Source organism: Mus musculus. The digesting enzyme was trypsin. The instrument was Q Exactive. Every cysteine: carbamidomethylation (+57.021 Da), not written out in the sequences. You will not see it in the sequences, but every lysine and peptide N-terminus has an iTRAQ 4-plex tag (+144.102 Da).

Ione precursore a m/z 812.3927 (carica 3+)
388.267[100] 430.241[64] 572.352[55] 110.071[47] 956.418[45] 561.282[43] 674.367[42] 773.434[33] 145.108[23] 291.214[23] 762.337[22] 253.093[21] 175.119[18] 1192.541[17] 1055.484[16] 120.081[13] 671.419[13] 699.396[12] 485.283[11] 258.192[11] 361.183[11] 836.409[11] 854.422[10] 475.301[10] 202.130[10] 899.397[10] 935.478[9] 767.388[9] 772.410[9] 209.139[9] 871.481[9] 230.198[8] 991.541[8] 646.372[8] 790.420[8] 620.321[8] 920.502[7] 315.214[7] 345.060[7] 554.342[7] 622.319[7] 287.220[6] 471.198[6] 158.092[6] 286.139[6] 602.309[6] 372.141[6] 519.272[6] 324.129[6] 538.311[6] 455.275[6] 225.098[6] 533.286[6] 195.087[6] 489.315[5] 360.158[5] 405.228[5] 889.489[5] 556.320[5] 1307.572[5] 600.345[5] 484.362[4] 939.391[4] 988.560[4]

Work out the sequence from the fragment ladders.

The precursor sits at m/z 812.3927 with charge 3+, so the neutral mass is 2434.156 Da.

y ladder from the C-terminus, baseline water + proton = 19.018:
y1 175.119: +156.101 = R
y ion 361.183: +186.064 = possibly W, or A + D, or E + G (order not shown)
y ion 762.337: +401.154 = a gap (residues unknown)
y ion 899.397: +137.060 = H
y ion 956.418: +57.021 = G
y ion 1055.484: +99.066 = V
y ion 1192.541: +137.057 = H
y ion 1307.572: +115.031 = D
End of the y ladder to MH+: 1127.59 = a gap (residues unknown)

b series (read from the N-terminus; start 1.007, a proton):
b1 202.130: +201.123 = G with the terminal +144.10
b2 315.214: +113.084 = L/I
b3 430.241: +115.027 = D
b4 561.282: +131.041 = M
b5 674.367: +113.085 = L/I
b6 773.434: +99.067 = V
b7 920.502: +147.068 = F
b8 991.541: +71.039 = A

Given the precursor mass, the b ion at 991.541 and the y ion at 1307.572 break bonds that are 137.06 apart: H

Together the steps give GLDMLVFAHDHVGH<401.154><186.064>R, with each open stretch written as its mass. I and L are not distinguished.

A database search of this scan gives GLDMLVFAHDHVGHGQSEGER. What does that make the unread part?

The gap of 401.154 is GQSE, calculated 401.155.
The gap of 186.064 is GE, calculated 186.064.
The peptide's calculated mass is 2434.157 Da.

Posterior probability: 0.99
Explained peaks: 110.07 -> Imm-H | 120.08 -> Imm-F | 145.11 -> whole tag | 158.09 -> y1-NH3+ | 175.12 -> y1+ | 195.09 -> int(GH) | 202.13 -> b1+ | 225.10 -> int(HD-CO) | 253.09 -> int(HD) | 287.22 -> a2+ | 315.21 -> b2+ | 324.13 -> int(AHD) | 360.16 -> int(LDM) | 361.18 -> y3+ | 430.24 -> b3+ | 471.20 -> int(FAHD) | 533.29 -> a4+ | 561.28 -> b4+ | 622.32 -> b10++ | 646.37 -> a5+ | 674.37 -> b5+ | 762.34 -> y7+ | 773.43 -> b6+ | 899.40 -> y8+ | 920.50 -> b7+ | 939.39 -> y9-NH3+ | 956.42 -> y9+ | 991.54 -> b8+ | 1055.48 -> y10+ | 1192.54 -> y11+ | 1307.57 -> y12+